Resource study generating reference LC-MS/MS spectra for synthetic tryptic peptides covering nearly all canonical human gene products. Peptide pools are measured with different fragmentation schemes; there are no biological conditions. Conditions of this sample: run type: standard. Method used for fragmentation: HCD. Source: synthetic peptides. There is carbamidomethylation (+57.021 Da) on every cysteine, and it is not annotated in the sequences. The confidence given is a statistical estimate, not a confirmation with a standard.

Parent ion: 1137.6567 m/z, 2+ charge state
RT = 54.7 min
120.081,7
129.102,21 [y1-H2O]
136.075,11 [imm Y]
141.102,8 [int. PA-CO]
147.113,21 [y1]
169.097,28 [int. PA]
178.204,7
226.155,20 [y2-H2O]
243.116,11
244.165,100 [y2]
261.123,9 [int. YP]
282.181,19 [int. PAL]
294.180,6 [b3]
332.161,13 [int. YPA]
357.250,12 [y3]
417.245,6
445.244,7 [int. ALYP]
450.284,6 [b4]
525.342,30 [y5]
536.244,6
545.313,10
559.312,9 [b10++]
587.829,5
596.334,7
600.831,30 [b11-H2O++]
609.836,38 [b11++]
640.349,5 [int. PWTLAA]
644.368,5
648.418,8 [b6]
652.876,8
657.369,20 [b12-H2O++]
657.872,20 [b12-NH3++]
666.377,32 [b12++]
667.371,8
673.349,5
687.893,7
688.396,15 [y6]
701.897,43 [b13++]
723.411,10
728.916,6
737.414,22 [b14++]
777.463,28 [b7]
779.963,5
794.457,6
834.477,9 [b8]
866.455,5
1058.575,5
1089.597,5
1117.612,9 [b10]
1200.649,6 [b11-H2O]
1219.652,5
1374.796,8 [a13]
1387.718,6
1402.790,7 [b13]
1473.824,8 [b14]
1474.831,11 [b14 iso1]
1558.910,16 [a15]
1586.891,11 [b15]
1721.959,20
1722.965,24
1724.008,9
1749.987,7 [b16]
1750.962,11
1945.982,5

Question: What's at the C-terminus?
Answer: K, that is, lysine.

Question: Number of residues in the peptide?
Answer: Its length is 21 residues.

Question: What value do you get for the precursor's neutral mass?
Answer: Neutral mass = 2 × (m/z − 1.00728) = 2273.299 Da.

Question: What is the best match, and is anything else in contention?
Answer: PPVRVVEGPWTLAALYPALPK - 99%

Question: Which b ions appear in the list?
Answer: b3, b4, b6, b7, b8, b10, b11, b12, b13, b14, b15 and b16.